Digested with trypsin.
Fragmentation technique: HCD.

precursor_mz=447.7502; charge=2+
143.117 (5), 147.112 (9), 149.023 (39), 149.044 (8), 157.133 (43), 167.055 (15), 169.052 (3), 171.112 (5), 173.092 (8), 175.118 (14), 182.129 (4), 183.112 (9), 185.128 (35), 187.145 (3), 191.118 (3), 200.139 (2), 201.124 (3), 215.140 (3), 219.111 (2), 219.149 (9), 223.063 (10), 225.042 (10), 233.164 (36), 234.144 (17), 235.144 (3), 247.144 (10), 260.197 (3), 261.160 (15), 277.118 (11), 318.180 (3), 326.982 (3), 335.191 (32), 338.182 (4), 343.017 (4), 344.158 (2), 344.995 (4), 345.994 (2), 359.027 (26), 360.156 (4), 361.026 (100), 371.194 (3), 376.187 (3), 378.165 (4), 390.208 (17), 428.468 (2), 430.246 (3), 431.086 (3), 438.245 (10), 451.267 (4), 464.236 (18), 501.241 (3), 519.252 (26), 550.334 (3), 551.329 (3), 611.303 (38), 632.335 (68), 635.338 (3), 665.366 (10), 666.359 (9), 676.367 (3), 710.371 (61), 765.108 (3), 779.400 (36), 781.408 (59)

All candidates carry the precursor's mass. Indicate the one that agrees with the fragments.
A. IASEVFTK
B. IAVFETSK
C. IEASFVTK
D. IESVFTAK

IAVFETSK, listed as B. Matches (b and y ions) = 4 for A, 8 for B, 2 for C and 2 for D.

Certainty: secure, 99%
Identified fragments: y1 (147.11), y2 (234.14), y3 (335.19), y4 (464.24), y5 (611.30), y6 (710.37), y7 (781.41), b2 (185.13), a2 (157.13), internal AVF (318.18), internal FET-H2O (360.16), internal VFE (376.19), internal FET (378.17)